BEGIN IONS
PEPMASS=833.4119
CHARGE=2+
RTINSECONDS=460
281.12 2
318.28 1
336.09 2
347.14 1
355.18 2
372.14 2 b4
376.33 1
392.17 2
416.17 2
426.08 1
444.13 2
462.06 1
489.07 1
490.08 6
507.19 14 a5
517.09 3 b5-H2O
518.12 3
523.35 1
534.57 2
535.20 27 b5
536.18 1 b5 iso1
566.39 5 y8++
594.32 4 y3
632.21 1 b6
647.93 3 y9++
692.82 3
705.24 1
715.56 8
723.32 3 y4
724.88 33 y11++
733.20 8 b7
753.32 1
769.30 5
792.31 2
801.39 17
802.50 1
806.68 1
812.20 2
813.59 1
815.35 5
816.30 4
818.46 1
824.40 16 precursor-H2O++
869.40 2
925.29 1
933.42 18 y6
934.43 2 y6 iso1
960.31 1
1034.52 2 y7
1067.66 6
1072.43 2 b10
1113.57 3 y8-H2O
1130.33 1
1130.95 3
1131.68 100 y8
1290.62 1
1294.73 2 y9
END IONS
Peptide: C[Carbamidomethyl]GPGYPTPLEAM[Oxidation]K[TMT6plex]
Reliability: 99%
Calculated monoisotopic mass: 1664.8105 Da; Backbone bonds with an ion: 7 of 12; Organism: Mus musculus; Order taken from the database: C1-G2, P3-G4, P8-L9, A11-K13

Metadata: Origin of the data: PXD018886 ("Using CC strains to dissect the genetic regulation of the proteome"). Origin (species): Mus musculus. Liver lysed in urea/EPPS, reduced, alkylated, Lys-C/trypsin digested, TMT11plex labelled with pooled reference channel, basic pH reversed-phase fractionation (12 of 24 fractions), nanoLC on Accucore C18, Orbitrap Fusion Lumos SPS-MS3. Cleavage enzyme: trypsin. Setup: Orbitrap Fusion Lumos, CID. The fragment scans are low resolution (about ±0.5 m/z).